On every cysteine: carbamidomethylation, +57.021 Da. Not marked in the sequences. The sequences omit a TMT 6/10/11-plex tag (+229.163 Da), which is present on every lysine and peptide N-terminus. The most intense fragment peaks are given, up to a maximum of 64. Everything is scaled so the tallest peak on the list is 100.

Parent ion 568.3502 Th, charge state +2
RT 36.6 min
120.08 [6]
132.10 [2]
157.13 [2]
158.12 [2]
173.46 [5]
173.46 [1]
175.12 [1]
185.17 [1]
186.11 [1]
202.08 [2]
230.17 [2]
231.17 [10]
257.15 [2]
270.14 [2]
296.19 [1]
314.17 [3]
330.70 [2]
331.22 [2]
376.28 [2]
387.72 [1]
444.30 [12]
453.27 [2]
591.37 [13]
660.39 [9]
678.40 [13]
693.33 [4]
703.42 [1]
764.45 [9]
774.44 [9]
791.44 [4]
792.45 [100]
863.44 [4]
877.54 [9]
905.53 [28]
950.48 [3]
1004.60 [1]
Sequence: TLFSNIVL (confidence 99%)
Modifications: only the fixed ones | Monoisotopic mass: 1134.6852 Da | Cleavages seen: 7 of 7 | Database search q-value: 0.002 | Source protein: Alpha-centractin (ACTR1A, P61163) | Protein positions: 293-300 | Measured neutral mass: 1134.686 Da | Peptide ends: one end was not made by the enzyme | Order taken from the database: none
Interpreted peaks:
- 132.10: y1
- 231.17: y2
- 331.22: b1
- 444.30: b2
- 591.37: b3
- 678.40: b4
- 792.45: b5
- 905.53: b6
- 1004.60: b7
- 660.39: b4-H2O
- 774.44: b5-H2O
- 764.45: a5
- 877.54: a6
- 202.08: int(SN)
- 120.08: immonium F
- 230.17: tag ion

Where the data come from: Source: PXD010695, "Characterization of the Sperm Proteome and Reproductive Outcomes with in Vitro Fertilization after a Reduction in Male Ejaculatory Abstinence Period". The sample derives from Homo sapiens. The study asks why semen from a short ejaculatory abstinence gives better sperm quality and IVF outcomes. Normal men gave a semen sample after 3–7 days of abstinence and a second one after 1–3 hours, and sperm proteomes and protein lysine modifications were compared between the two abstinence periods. Recorded for this sample: material: sperm from semen; clinical group: normal. Peptides were generated by digestion with trypsin. MS/MS on Orbitrap Fusion, fragmentation by HCD.